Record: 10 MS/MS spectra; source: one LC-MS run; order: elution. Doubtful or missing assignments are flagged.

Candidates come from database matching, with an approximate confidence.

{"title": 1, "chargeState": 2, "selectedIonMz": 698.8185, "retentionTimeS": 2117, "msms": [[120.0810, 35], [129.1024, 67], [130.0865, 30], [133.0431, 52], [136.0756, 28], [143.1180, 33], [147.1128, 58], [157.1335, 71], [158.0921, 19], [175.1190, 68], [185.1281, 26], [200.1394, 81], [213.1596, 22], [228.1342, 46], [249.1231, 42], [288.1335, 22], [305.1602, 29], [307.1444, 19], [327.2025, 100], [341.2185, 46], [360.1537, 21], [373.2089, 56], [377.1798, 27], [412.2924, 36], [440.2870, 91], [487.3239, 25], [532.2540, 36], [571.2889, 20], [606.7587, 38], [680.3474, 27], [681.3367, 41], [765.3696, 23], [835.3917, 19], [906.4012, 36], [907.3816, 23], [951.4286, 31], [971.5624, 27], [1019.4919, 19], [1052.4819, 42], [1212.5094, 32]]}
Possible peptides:
  ALC(cam)TGEH(cam)GFGYK (moderate)
Peak identities: 120.0810: imm(F), 129.1024: y1-H2O, 130.0865: y1-NH3, 133.0431: imm(C(cam)), 136.0756: imm(Y), 147.1128: y1, 157.1335: a2, 185.1281: b2, 571.2889: y5, 606.7587: y10(2+), 765.3696: y6, 951.4286: y8, 1052.4819: y9, 1212.5094: y10

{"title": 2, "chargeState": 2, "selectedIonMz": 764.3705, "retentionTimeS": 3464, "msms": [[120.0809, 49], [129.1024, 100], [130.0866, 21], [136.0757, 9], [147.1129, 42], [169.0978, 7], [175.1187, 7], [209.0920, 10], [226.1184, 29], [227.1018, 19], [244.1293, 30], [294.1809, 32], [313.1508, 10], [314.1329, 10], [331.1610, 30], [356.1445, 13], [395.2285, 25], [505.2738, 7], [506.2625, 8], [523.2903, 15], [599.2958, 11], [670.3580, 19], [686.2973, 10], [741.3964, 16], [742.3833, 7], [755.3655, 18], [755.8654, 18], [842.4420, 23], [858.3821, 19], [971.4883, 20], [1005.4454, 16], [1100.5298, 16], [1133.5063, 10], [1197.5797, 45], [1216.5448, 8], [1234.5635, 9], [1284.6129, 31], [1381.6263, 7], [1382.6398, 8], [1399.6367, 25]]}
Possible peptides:
  KDSPEETAFQTFK (moderate)
Peak identities: 120.0809: imm(F), 129.1024: y1-H2O, 130.0866: y1-NH3, 147.1129: y1, 226.1184: b2-H2O, 227.1018: b2-NH3, 244.1293: b2, 294.1809: y2, 313.1508: b3-H2O, 314.1329: b3-NH3, 331.1610: b3, 356.1445: internal-PEE, 395.2285: y3, 505.2738: y4-H2O, 506.2625: y4-NH3, 523.2903: y4, 599.2958: y10(2+), 670.3580: y5, 686.2973: b6, 741.3964: y6, 755.3655: precursor-H2O(2+), 755.8654: precursor-NH3(2+), 842.4420: y7, 858.3821: b8, 971.4883: y8, 1005.4454: b9, 1100.5298: y9, 1133.5063: b10, 1197.5797: y10, 1216.5448: b11-H2O, 1234.5635: b11, 1284.6129: y11, 1381.6263: b12, 1382.6398: b12 isotope, 1399.6367: y12

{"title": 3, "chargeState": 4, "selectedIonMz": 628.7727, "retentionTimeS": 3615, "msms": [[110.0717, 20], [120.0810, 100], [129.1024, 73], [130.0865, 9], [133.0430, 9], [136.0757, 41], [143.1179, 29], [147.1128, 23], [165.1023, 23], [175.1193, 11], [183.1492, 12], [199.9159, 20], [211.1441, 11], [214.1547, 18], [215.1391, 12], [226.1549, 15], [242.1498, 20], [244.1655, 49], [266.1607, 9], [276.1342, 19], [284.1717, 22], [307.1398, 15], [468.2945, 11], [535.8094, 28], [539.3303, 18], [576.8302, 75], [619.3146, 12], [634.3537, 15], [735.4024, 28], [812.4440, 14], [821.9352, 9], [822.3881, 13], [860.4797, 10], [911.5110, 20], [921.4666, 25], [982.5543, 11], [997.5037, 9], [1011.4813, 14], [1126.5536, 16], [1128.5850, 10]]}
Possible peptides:
  FQQDC(cam)NNDGKIDC(cam)DDFAAIHK selected as M+1 (high)
Formula: C104H155N31O38S2 | Calculated mass: 2510.0591 Da | Order not shown by the fragments: F1-Q2, Q3-F16, A18-I19
Peak identities: 110.0717: imm(H), 120.0810: imm(F), 129.1024: y1-H2O, 130.0865: y1-NH3, 133.0430: imm(C(cam)), 147.1128: y1, 266.1607: y2-H2O, 276.1342: b2, 284.1717: y2, 468.2945: y4, 539.3303: y5

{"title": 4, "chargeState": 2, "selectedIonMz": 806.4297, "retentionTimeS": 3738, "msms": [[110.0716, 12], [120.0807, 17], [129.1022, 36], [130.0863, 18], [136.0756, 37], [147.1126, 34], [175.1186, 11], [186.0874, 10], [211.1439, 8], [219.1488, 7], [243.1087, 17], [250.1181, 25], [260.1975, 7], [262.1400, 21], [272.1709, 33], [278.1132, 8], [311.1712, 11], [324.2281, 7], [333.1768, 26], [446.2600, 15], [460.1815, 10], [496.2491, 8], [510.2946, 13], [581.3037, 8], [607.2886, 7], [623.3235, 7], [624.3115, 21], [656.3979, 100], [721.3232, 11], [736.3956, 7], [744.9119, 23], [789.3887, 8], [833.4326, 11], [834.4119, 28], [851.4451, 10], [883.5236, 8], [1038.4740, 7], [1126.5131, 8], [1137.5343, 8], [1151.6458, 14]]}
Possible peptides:
  (cam)-QGGLGQMNIPLLADK (moderate)
Peak identities: 129.1022: y1-H2O, 130.0863: y1-NH3, 147.1126: y1, 186.0874: b1, 243.1087: b2, 262.1400: y2, 324.2281: internal-IPL, 333.1768: y3, 446.2600: y4, 510.2946: internal-PLLAD, 656.3979: y6, 883.5236: y8

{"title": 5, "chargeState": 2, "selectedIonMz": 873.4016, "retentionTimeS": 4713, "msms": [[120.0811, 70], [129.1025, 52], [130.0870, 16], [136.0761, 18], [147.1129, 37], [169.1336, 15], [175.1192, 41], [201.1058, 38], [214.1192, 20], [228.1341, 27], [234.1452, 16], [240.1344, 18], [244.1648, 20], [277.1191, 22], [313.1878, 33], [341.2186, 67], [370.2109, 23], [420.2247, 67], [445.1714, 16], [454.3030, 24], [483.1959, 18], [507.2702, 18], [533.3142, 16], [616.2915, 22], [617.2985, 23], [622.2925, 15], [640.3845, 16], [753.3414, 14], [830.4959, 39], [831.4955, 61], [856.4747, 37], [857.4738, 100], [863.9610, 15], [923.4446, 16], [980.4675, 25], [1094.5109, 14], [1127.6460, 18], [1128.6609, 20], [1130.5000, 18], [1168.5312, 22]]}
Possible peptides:
  EGFEIDIEDEKYEK selected as M+2 (low)
Peak identities: 120.0811: imm(F), 129.1025: y1-H2O, 130.0870: y1-NH3, 136.0761: imm(Y), 147.1129: y1, 445.1714: b4-H2O, 1168.5312: y9

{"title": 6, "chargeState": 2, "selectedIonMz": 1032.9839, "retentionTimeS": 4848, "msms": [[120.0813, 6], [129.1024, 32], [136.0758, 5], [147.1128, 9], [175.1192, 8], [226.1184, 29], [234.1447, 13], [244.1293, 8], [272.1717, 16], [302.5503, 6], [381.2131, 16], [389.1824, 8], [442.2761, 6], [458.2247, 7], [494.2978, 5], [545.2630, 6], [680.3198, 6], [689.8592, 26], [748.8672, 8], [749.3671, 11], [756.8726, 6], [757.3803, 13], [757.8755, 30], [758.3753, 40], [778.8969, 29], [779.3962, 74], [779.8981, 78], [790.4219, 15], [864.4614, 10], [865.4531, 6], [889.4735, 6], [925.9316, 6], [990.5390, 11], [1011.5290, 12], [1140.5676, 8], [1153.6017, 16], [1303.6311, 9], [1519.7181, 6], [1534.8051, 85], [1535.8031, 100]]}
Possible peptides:
  VDKDSSEYEFGQNALFSK selected as M+1 (very high)
Formula: C91H134N22O33 | Calculated mass: 2062.9484 Da | Order not shown by the fragments: V1-D4, S6-E7, G11-A14
Peak identities: 120.0813: imm(F), 129.1024: y1-H2O, 136.0758: imm(Y), 147.1128: y1, 234.1447: y2, 381.2131: y3, 458.2247: b4, 494.2978: y4, 864.4614: y8, 1011.5290: y9, 1140.5676: y10, 1303.6311: y11, 1519.7181: y13

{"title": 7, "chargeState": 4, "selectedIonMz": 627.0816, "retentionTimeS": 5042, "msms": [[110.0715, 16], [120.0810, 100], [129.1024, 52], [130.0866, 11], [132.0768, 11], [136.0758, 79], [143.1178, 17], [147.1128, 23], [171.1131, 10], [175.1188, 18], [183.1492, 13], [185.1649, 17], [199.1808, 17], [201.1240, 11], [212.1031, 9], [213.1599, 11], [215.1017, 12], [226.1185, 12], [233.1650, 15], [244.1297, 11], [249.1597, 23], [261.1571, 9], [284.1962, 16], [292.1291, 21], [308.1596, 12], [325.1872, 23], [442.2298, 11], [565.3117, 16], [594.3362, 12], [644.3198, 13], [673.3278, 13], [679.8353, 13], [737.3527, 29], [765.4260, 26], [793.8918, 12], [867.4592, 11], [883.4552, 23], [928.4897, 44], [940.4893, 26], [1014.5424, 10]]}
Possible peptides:
  LGLIVDKIDNNNDGYVSREELK selected as M+1 (low)
Peak identities: 129.1024: y1-H2O, 130.0866: y1-NH3, 136.0758: imm(Y), 143.1178: a2, 147.1128: y1, 171.1131: b2, 284.1962: b3

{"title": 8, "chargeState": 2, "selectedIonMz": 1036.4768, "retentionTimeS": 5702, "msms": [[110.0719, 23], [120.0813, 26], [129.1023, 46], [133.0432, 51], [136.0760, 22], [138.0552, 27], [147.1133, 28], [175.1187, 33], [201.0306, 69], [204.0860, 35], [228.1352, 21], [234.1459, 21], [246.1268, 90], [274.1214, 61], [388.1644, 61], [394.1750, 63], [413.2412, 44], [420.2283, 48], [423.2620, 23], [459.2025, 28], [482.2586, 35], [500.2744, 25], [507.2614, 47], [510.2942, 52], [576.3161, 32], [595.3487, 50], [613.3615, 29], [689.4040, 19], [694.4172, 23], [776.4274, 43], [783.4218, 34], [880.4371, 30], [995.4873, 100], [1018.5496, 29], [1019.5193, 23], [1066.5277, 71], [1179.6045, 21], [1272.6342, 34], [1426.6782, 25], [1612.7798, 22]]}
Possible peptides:
  C(cam)INAGQSC(cam)IAPDYLLC(cam)SK selected as M+2 (very high)
Formula: C86H140N24O29S3 | Calculated mass: 2068.9380 Da | Order not shown by the fragments: C1-I2, G5-Q6, S7-C8, P11-D12, Y13-L14
Peak identities: 129.1023: y1-H2O, 133.0432: a1, 136.0760: imm(Y), 147.1133: y1, 228.1352: internal-IN, 234.1459: y2, 246.1268: a2, 274.1214: b2, 388.1644: b3, 394.1750: y3, 459.2025: b4, 507.2614: y4, 783.4218: y6, 880.4371: y7-H2O, 995.4873: y8, 1066.5277: y9, 1179.6045: y10, 1426.6782: y12

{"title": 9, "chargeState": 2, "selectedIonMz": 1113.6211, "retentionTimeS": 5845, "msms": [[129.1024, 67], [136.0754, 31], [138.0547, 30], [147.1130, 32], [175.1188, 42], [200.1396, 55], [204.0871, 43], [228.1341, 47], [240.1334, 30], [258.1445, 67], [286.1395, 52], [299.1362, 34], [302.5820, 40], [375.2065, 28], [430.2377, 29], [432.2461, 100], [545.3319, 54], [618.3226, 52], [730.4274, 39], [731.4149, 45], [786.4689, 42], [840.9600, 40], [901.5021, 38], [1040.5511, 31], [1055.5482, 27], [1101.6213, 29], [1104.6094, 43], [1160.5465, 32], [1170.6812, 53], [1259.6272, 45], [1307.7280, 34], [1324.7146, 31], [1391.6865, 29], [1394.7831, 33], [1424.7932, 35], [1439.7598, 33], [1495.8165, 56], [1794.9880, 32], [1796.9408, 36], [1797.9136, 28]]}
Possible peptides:
  KQFVQVTSHGIVDQLLGVEK selected as M+1 (high)
Formula: C100H165N27O30 | Calculated mass: 2224.2216 Da | Order not shown by the fragments: K1-V6, G10-V12, Q14-L15, G17-E19
Peak identities: 129.1024: y1-H2O, 147.1130: y1, 200.1396: internal-VQ-CO, 228.1341: internal-VQ, 240.1334: b2-NH3, 258.1445: y2-H2O, 286.1395: internal-GVE, 375.2065: internal-QFV, 432.2461: y4, 545.3319: y5, 730.4274: b6, 786.4689: y7, 840.9600: b15(2+), 901.5021: y8, 1040.5511: y19-NH3(2+), 1055.5482: b9, 1104.6094: precursor-NH3(2+), 1170.6812: y11, 1307.7280: y12, 1324.7146: b12, 1394.7831: y13, 1439.7598: b13, 1495.8165: y14

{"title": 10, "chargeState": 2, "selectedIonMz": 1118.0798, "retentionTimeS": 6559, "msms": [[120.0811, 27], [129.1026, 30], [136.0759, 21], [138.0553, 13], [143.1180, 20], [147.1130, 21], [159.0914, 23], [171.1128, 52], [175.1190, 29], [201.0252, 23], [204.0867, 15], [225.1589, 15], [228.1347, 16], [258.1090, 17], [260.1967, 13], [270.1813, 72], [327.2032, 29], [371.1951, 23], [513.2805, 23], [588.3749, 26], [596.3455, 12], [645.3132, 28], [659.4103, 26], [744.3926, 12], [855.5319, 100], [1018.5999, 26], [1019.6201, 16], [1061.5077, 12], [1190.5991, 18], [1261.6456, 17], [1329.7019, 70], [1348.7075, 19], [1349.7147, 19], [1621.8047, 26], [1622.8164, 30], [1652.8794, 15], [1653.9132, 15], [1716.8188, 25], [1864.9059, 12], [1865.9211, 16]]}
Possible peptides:
  AVVVGWGSESNEYPVASQILK selected as M+2 (very high)
Formula: C101H157N25O32 | Calculated mass: 2232.1426 Da | Order not shown by the fragments: A1-V2, G5-W6, G7-E9, S10-E12, P14-V15, S17-I19
Peak identities: 129.1026: y1-H2O, 136.0759: imm(Y), 143.1180: a2, 147.1130: y1, 159.0914: imm(W), 171.1128: b2, 260.1967: y2, 270.1813: b3, 588.3749: y5, 659.4103: y6, 855.5319: y8, 1018.5999: y9, 1348.7075: y12, 1349.7147: y12 isotope, 1621.8047: y15, 1622.8164: y15 isotope, 1864.9059: y17, 1865.9211: y17 isotope

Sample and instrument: Source organism: Tenebrio molitor. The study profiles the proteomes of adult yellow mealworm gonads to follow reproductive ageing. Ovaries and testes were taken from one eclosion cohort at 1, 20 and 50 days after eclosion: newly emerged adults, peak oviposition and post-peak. Sample conditions: material: ovary; time: 1 days post-eclosion. Proteins were cut into peptides with trypsin. Peptides were fragmented with HCD and the spectra were recorded on Q Exactive HF.